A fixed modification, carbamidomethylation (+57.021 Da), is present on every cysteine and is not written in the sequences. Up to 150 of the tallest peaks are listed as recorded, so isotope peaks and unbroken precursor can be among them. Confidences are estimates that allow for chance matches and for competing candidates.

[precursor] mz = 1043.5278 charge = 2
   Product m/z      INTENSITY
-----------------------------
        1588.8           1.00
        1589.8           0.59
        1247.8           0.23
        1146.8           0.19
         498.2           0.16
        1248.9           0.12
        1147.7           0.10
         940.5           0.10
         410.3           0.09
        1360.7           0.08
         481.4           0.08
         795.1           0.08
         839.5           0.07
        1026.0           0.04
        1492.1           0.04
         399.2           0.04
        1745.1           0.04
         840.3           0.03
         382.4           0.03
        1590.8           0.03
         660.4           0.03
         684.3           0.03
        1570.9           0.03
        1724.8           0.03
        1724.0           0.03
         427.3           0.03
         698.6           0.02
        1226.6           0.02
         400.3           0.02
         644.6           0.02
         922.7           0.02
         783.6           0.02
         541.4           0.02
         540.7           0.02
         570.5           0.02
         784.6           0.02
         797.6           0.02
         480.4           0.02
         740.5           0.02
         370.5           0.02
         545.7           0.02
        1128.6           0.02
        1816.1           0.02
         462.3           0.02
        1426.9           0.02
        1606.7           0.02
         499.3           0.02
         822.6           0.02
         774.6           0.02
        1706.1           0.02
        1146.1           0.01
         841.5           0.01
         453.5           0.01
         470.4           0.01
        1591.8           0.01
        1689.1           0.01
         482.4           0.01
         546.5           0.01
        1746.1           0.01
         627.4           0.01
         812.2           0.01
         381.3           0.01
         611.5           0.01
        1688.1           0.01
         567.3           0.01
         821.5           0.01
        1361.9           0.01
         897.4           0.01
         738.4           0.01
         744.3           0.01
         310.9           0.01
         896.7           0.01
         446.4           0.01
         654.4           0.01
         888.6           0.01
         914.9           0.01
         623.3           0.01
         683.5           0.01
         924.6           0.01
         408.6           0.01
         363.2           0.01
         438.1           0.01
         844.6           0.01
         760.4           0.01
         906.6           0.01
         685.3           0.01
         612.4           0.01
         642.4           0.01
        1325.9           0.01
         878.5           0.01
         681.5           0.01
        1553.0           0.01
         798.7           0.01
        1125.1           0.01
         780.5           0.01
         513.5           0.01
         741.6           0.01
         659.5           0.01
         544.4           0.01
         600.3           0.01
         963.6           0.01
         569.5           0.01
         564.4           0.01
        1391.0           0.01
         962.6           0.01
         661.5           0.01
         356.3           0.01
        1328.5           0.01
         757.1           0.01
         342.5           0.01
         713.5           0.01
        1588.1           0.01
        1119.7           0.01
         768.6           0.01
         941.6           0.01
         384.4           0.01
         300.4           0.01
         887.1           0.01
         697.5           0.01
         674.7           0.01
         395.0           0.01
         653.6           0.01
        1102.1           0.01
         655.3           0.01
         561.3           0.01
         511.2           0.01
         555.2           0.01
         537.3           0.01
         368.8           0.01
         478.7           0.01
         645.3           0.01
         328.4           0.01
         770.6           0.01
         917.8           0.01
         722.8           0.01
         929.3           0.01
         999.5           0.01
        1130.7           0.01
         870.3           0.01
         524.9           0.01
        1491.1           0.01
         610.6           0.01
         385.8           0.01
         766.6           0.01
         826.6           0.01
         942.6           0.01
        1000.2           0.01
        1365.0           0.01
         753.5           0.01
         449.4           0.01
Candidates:
  AQAAGVPMITPSSTNPTVTDK | 99%
PTMs: none
Monoisotopic mass: 2085.0412 Da
Intensity explained: 67%
Species: Myxococcus xanthus
Order not shown by the fragments: A1-A4, P7-M8, P11-N15, P16-V18, T19-K21
Peak labels: 660.4 y6, 1146.8 y11, 1247.8 y12, 1360.7 y13, 1588.8 y15, 795.1 y15++, 1745.1 y17, 399.2 b5, 498.2 b6, 839.5 b9, 940.5 b10, 1724.0 b18, 1570.9 y15-H2O, 382.4 b5-NH3, 481.4 b6-NH3, 698.6 a8, 482.4 b6-NH3 isotope, 499.3 b6 isotope, 661.5 y6 isotope, 840.3 b9 isotope, 941.6 b10 isotope, 1147.7 y11 isotope, 1248.9 y12 isotope, 1589.8 y15 isotope, 1746.1 y17 isotope

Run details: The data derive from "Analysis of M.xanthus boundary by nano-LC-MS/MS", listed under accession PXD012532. Material from Myxococcus xanthus DK 1622 was analysed. Conditions of this sample: strain: DK1622; material: colony cells from interaction zone; medium: CTT agar (1.5%); pairing: wild type with wild type (non-boundary); genotype: wild type. Enzyme used for proteolysis: trypsin. These are CID spectra acquired on LTQ Orbitrap Velos. Fragment tolerance: 0.5 m/z.